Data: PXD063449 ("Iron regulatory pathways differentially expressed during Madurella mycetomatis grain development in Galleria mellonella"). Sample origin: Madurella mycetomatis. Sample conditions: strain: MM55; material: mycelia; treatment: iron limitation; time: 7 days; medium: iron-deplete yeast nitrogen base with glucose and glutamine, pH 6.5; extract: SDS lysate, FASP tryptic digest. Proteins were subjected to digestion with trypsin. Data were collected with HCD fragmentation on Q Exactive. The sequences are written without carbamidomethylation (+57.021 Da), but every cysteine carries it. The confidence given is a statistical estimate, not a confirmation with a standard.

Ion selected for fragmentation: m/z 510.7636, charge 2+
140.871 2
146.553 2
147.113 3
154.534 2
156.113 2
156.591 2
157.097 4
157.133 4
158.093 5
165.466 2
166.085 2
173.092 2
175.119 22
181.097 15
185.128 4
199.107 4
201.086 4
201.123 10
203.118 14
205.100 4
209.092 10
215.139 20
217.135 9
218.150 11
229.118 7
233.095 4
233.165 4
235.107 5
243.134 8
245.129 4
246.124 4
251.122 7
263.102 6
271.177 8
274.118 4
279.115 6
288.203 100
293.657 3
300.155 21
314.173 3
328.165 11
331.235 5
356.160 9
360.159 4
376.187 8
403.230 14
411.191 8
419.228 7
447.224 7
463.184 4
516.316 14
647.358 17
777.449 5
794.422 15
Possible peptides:
1. EPFMIDIR: near certain
Mods: none | Precursor mass error: +1.6 ppm | Matched intensity: 55% | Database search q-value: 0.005 | Taxon: Madurella mycetomatis
Peak assignments: 158.093 [y1-NH3]; 175.119 [y1]; 199.107 [a2]; 201.123 [internal-ID-CO]; 209.092 [b2-H2O]; 217.135 [internal-PF-CO]; 229.118 [internal-ID]; 245.129 [internal-PF]; 251.122 [internal-FM-CO]; 271.177 [y2-NH3]; 279.115 [internal-FM]; 288.203 [y2]; 356.160 [b3-H2O]; 360.159 [internal-MID]; 403.230 [y3]; 516.316 [y4]; 647.358 [y5]; 794.422 [y6]